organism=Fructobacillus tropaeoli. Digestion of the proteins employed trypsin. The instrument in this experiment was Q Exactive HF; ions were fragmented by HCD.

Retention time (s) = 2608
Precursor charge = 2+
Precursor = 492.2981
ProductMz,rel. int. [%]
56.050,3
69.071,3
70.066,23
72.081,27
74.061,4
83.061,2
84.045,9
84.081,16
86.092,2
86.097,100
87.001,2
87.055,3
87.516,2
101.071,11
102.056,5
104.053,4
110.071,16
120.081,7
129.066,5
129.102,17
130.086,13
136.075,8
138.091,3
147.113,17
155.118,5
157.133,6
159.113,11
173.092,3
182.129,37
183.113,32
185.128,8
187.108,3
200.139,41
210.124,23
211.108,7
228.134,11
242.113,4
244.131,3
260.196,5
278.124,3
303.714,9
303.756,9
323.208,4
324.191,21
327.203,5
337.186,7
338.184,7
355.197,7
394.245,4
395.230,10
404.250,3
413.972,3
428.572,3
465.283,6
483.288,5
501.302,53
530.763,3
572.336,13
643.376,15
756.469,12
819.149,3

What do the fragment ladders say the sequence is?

The 2+ precursor at m/z 492.2981 corresponds to a neutral mass of 982.582 Da.

The y ladder begins at 19.018 (water plus a proton) and is read from the C-terminus:
y1 147.113: +128.095 = K
y2 260.196: +113.083 = L/I
y4 404.250: +144.054 = a gap (could be G + S, in either order)
y5 501.302: +97.052 = P
y6 572.336: +71.034 = A
y7 643.376: +71.040 = A
Last y ion to MH+: 340.21 = residues not identified by this step

b series, reading in from the N-terminus, initial value a proton (1.007):
b2 228.134: +227.127 = a gap (could be A + R, or L/I + N, or Q + V, in either order)
b ion 483.288: +255.154 = a gap (could be R + V, in either order)

From b 228.134, y 643.376 and the neutral mass: 113.09 = L/I

Result: <227.127>LAAP<144.054>LK, incomplete where a mass is shown. Each L may be isoleucine.

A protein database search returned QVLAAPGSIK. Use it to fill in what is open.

Gap 227.127 -> QV (227.127)
Gap 144.054 -> GS (144.053)
Total: 982.581 Da calculated, 982.582 Da from the precursor.

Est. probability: 99%
Fragment annotation:
* 147.113 = y1 +K
* 260.196 = y2 +I
* 404.250 = y4 +GS
* 501.302 = y5 +P
* 572.336 = y6 +A
* 643.376 = y7 +A
* 228.134 = b2 +QV
* 483.288 = b5 +LAA
* 129.102 = y1-H2O
* 130.086 = y1-NH3
* 210.124 = b2-H2O
* 211.108 = b2-NH3
* 323.208 = b3-H2O
* 324.191 = b3-NH3
* 394.245 = b4-H2O
* 395.230 = b4-NH3
* 465.283 = b5-H2O
* 101.071 = a1
* 200.139 = a2
* 157.133 = internal-LA-CO
* 185.128 = internal-LA
* 242.113 = internal-PGS
* 355.197 = internal-PGSI
* 70.066 = P immonium
* 72.081 = V immonium
* 84.045 = Q-NH3 immonium
* 84.081 = K-NH3 immonium
* 86.097 = L/I immonium